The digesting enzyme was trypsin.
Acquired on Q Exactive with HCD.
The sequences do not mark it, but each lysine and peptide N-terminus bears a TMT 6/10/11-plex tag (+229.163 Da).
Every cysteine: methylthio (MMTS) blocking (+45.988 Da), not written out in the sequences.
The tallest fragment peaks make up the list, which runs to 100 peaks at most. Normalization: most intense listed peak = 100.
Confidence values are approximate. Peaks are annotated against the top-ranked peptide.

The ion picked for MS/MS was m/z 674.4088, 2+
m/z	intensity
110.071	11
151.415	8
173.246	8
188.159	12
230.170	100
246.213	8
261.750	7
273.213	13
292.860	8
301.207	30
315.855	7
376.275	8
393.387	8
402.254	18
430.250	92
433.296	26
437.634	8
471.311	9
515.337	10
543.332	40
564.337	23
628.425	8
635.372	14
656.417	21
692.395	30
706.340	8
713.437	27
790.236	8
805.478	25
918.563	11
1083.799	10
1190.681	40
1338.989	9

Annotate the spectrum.
- 376.275: y1
- 433.296: y2
- 564.337: y3
- 635.372: y4
- 692.395: y5
- 805.478: y6
- 918.563: y7
- 301.207: b1
- 430.250: b2
- 543.332: b3
- 656.417: b4
- 713.437: b5
- 273.213: a1
- 402.254: a2
- 515.337: a3
- 628.425: a4
- 230.170: cleaved tag

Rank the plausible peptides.
AEILGAMGK - 0.99

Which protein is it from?
Coiled-coil-helix-coiled-coil-helix domain-containing protein 7 (CHCHD7, A0A5F9CWJ1), residues 98 to 106.

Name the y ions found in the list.
y1, y2, y3, y4, y5, y6 and y7.